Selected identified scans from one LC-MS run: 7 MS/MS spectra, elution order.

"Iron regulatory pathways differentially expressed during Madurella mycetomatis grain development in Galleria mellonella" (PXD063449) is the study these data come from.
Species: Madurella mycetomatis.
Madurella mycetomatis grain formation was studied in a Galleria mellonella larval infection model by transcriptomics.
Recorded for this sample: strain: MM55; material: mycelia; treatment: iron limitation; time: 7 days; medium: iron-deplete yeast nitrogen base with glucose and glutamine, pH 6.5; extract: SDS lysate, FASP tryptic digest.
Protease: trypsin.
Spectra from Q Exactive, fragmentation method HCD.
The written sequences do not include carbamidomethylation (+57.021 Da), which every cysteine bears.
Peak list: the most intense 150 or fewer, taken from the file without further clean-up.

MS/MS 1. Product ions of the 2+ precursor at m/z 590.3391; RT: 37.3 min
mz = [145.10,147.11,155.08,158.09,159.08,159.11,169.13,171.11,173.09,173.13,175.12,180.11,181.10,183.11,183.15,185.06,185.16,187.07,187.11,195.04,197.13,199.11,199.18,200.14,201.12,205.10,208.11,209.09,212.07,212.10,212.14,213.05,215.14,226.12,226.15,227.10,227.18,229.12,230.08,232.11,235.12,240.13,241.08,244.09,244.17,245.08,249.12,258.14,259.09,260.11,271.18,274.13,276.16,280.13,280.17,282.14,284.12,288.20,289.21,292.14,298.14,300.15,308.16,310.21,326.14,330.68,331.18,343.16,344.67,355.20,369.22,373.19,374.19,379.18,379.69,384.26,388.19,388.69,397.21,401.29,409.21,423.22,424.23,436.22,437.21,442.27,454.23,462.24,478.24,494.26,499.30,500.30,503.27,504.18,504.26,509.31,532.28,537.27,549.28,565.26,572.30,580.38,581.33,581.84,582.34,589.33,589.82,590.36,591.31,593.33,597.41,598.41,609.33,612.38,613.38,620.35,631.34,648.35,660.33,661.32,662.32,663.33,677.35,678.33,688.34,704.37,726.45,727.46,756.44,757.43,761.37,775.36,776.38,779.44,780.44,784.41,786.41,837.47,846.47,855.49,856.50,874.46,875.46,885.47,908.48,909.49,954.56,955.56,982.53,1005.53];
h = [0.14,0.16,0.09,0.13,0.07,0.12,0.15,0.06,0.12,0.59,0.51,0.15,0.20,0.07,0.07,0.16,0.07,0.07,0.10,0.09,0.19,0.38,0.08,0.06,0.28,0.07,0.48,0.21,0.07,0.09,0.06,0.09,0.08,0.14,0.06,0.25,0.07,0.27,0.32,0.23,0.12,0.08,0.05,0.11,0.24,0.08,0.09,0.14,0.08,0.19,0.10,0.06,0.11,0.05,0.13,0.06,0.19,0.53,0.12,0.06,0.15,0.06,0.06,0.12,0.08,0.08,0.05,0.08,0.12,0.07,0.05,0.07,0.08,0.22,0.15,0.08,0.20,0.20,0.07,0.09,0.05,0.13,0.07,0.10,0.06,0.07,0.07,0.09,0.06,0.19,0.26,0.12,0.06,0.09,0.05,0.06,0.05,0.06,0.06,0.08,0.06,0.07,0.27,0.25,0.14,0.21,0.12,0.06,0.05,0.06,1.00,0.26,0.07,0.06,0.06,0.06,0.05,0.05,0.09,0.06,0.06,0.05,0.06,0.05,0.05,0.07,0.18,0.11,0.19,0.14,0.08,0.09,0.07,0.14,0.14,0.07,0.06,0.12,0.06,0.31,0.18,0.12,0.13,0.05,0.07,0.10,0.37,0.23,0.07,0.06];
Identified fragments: y(1)+ +R (175.12), y(2)+ +I (288.20), y(3)+ +L (401.29), y(5)+ +PV (597.41), y(6)+ +E (726.45), y(7)+ +E (855.49), y(8)+ +V (954.56), b(2)+ +QP (226.12), b(4)+ +VE (454.23), y(1)-NH3+ (158.09), y(2)-NH3+ (271.18), y(3)-NH3+ (384.26), y(5)-NH3+ (580.38), b(2)-H2O+ (208.11), b(2)-NH3+ (209.09), b(3)-NH3+ (308.16), b(4)-H2O+ (436.22), b(4)-NH3+ (437.21), b(5)-H2O+ (565.26), prec-H2O++ (581.33), internal PVL (310.21), y(2)+ iso1 (289.21), prec-H2O++ iso1 (581.84), prec-H2O++ iso2 (582.34), y(5)+ iso1 (598.41), y(6)+ iso1 (727.46), y(7)+ iso1 (856.50), y(8)+ iso1 (955.56)
Potential peptides:
  QPVEEPVLIR, probability 99%

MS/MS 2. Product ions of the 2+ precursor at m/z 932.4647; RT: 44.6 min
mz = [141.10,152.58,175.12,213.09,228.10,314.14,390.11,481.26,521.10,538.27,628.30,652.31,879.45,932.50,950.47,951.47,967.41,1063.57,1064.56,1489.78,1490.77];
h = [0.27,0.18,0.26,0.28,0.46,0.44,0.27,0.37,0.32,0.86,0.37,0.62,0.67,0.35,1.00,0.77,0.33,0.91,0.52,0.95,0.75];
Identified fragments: y(1)+ +R (175.12), y(4)+ +PHE (538.27), y(5)+ +N (652.31), y(7)+ +NL (879.45), y(8)+ +A (950.47), y(9)+ +L (1063.57), y(13)+ (1489.78), b(3)-H2O+ (228.10), internal PD (213.09), internal PDT (314.14), y(8)+ iso1 (951.47), y(9)+ iso1 (1064.56), y(13)+ iso1 (1490.77)
Potential peptides:
  SGTEPDTILANLNPHER, probability 90%

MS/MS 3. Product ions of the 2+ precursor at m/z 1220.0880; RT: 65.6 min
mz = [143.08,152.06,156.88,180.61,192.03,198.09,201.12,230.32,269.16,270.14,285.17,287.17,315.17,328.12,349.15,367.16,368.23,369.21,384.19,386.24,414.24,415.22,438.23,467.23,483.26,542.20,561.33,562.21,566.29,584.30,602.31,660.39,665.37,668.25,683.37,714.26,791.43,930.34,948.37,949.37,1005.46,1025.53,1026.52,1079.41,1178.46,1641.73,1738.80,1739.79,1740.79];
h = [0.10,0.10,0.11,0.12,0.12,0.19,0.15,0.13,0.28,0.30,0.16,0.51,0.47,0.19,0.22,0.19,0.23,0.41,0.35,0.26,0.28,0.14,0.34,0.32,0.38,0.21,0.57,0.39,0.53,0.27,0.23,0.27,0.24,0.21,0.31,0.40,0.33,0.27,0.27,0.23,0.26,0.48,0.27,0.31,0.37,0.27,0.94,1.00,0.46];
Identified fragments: y(5)+ (561.33), y(6)+ +V (660.39), y(7)+ +M (791.43), y(9)+ +YA (1025.53), y(15)+ (1641.73), y(16)+ +P (1738.80), b(4)+ (315.17), b(5)+ +V (414.24), b(7)+ +TS (602.31), y(2)-NH3+ (201.12), b(3)-H2O+ (198.09), b(7)-H2O+ (584.30), b(8)-H2O+ (683.37), a(4)+ (287.17), a(5)+ (386.24), internal PDD (328.12), internal TELA (415.22), internal PDDYA (562.21), y(9)+ iso1 (1026.52), y(16)+ iso1 (1739.79), y(16)+ iso2 (1740.79)
Potential peptides:
  GTGVVTSVPSDSPDDYAMVTELAK, probability 90%

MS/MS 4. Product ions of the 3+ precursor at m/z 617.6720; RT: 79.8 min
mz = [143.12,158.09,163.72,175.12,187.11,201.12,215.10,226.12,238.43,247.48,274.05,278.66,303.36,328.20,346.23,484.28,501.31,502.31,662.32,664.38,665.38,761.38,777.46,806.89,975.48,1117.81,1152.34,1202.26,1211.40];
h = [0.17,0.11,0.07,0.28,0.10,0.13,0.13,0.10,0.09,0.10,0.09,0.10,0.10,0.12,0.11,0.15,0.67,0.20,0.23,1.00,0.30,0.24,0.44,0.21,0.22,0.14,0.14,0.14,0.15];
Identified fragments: y(1)+ +R (175.12), y(5)+ (501.31), y(6)+ +Y (664.38), y(7)+ +I (777.46), b(6)+ (662.32), b(7)+ +V (761.38), b(9)+ +VD (975.48), y(1)-NH3+ (158.09), y(3)-NH3+ (328.20), y(5)-NH3+ (484.28), b(2)-H2O+ (226.12), internal VD-CO (187.11), internal VD (215.10), y(6)+ iso1 (665.38)
Potential peptides:
  KDDFVGVVDVIYGVGLR, probability 90%

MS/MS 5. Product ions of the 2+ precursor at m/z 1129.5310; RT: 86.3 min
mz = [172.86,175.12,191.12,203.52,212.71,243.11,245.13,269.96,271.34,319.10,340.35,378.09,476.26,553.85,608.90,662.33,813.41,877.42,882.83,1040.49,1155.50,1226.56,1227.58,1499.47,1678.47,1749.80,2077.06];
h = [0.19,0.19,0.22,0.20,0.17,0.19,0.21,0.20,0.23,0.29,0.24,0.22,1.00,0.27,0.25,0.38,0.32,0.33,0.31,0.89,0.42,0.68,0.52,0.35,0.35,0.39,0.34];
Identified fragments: y(1)+ +R (175.12), y(4)+ +PFG (476.26), y(5)+ +W (662.33), y(7)+ +SQ (877.42), y(8)+ +Y (1040.49), y(9)+ +D (1155.50), y(10)+ +A (1226.56), a(2)+ (191.12), internal NQ (243.11), internal PF (245.13)
Potential peptides:
  AFNQTDELLADYSQWPFGR, probability 90%

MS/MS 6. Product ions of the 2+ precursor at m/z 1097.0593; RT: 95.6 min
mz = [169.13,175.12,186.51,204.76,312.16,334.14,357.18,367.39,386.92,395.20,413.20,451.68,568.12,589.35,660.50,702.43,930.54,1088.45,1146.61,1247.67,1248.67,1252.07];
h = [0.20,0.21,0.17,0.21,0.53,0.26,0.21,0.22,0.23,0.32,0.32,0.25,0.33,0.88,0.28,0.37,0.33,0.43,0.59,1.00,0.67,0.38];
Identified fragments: y(1)+ +R (175.12), y(5)+ (589.35), y(6)+ +L (702.43), y(8)+ +EV (930.54), y(10)+ +SE (1146.61), y(11)+ +T (1247.67), b(3)+ +DAF (334.14), internal PVD (312.16), internal PVDT (413.20), y(11)+ iso1 (1248.67)
Potential peptides:
  DAFSPVDTLTSEEVLPFAVR, probability 90%

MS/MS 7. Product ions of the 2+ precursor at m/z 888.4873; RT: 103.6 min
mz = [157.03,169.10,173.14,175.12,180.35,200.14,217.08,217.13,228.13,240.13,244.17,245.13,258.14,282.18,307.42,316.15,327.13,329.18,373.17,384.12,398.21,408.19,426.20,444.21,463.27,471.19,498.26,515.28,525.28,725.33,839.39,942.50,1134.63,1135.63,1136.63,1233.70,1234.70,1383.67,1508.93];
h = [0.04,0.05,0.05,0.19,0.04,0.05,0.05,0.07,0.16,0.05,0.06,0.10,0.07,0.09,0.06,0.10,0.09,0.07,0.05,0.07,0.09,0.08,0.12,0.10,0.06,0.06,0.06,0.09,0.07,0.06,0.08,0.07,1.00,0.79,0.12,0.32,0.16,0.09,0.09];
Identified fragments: y(1)+ +R (175.12), y(9)+ (1134.63), y(10)+ +V (1233.70), b(3)+ +AGV (228.13), b(4)+ +T (329.18), b(5)+ +D (444.21), b(5)-H2O+ (426.20), a(3)+ (200.14), internal TD (217.08), internal PF-CO (217.13), internal GVT-H2O (240.13), internal PF (245.13), internal GVT (258.14), internal VTD (316.15), internal GVTD (373.17), y(9)+ iso1 (1135.63), y(9)+ iso2 (1136.63), y(10)+ iso1 (1234.70)
Potential peptides:
  AGVTDVVPFFLLNLDR, probability 90%